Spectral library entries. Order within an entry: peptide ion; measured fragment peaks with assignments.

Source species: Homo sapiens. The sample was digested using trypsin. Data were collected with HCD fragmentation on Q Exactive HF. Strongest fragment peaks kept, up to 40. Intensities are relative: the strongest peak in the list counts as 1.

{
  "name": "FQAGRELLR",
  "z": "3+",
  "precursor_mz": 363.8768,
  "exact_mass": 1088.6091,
  "mzs": [84.045, 84.082, 86.097, 102.092, 112.088, 115.087, 120.081, 123.117, 131.050, 140.107, 158.093, 165.103, 175.119, 184.170, 242.081, 251.047, 259.108, 272.173, 276.135, 288.205, 303.249, 308.853, 349.203, 354.671, 369.224, 372.231, 401.289, 407.749, 446.274, 454.260, 462.774, 463.266, 471.778, 530.329, 538.275, 539.286, 612.378, 638.323, 640.374, 726.431],
  "intensities": [0.02, 0.03, 0.12, 0.23, 0.02, 0.02, 1.00, 0.03, 0.04, 0.04, 0.04, 0.15, 0.18, 0.02, 0.02, 0.05, 0.03, 0.03, 0.03, 0.03, 0.02, 0.03, 0.02, 0.02, 0.02, 0.05, 0.03, 0.59, 0.04, 0.05, 0.06, 0.40, 0.41, 0.04, 0.02, 0.02, 0.02, 0.02, 0.03, 0.03],
  "assignment": ["immonium E-H2O", "", "immonium L/I", "", "immonium R-NH3", "", "immonium F", "", "", "", "y1-NH3", "", "y1", "", "", "", "b2-NH3", "", "b2", "y2", "", "", "", "", "", "y6++", "y3", "y7++", "", "", "y8-H2O++", "y8-NH3++", "y8++", "y4", "", "", "", "", "", "y6-NH3"]
}
P(correct): 0.99

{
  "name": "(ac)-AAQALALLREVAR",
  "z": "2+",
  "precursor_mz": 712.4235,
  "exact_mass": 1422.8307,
  "mzs": [101.071, 110.072, 112.087, 120.081, 129.103, 140.107, 157.134, 175.120, 178.096, 178.115, 178.223, 185.093, 200.103, 202.120, 303.215, 303.256, 313.151, 345.225, 384.188, 474.269, 497.273, 568.311, 613.342, 620.376, 655.900, 691.407, 703.415, 703.918, 726.427, 839.511, 840.525, 910.555, 950.582, 1023.636, 1079.617, 1094.663, 1221.737, 1222.747, 1249.724, 1267.738],
  "intensities": [0.15, 0.13, 0.13, 0.22, 0.14, 0.73, 0.14, 1.00, 0.21, 0.22, 0.13, 0.34, 0.44, 0.18, 0.17, 0.39, 0.53, 0.30, 0.81, 0.16, 0.29, 0.23, 0.21, 0.11, 0.13, 0.21, 0.18, 0.28, 0.30, 0.30, 0.16, 0.53, 0.11, 0.42, 0.23, 0.32, 0.12, 0.17, 0.49, 0.15],
  "assignment": ["immonium Q", "", "immonium R-NH3", "", "", "", "", "y1", "", "", "", "b2", "int(AQ)", "", "", "", "b3", "y3", "b4", "y4", "b5", "b6", "y5-NH3", "y11++", "y12++", "", "precursor-H2O++", "precursor-NH3++", "y6-NH3", "y7-NH3", "", "y8-NH3", "b9", "y9-NH3", "b10", "y10-NH3", "y11-H2O", "y11-H2O M+1", "b12", ""]
}
P(correct): 0.99

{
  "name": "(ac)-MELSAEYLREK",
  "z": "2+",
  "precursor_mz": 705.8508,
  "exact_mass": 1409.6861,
  "mzs": [98.061, 102.056, 104.053, 129.102, 140.107, 146.064, 147.113, 157.134, 174.059, 175.119, 201.124, 215.140, 303.102, 303.245, 312.156, 388.191, 416.184, 432.257, 454.746, 485.208, 498.262, 498.769, 503.215, 545.342, 554.805, 556.244, 610.319, 619.326, 696.854, 708.405, 780.389, 837.448, 867.417, 908.486, 950.594, 977.512, 978.506, 995.518, 1108.604, 1237.644],
  "intensities": [0.05, 0.29, 0.10, 0.06, 0.22, 0.23, 0.05, 0.04, 0.56, 0.06, 0.07, 0.13, 0.77, 0.04, 0.08, 0.07, 0.20, 0.09, 0.05, 0.12, 0.15, 0.06, 0.07, 0.11, 0.14, 0.06, 0.08, 0.11, 0.04, 0.28, 0.04, 0.33, 0.07, 0.46, 0.04, 0.07, 0.07, 1.00, 0.23, 0.11],
  "assignment": ["", "immonium E", "immonium M", "y1-H2O", "", "a1", "y1", "", "b1", "", "int(LS)", "", "b2", "", "", "a3", "b3", "y3", "y7++", "b4-H2O", "y8++", "", "b4", "y4", "y9++", "b5-H2O", "y10-H2O++", "y10++", "", "y5", "", "y6", "", "y7", "", "y8-H2O", "", "y8", "y9", "y10"]
}
P(correct): 0.99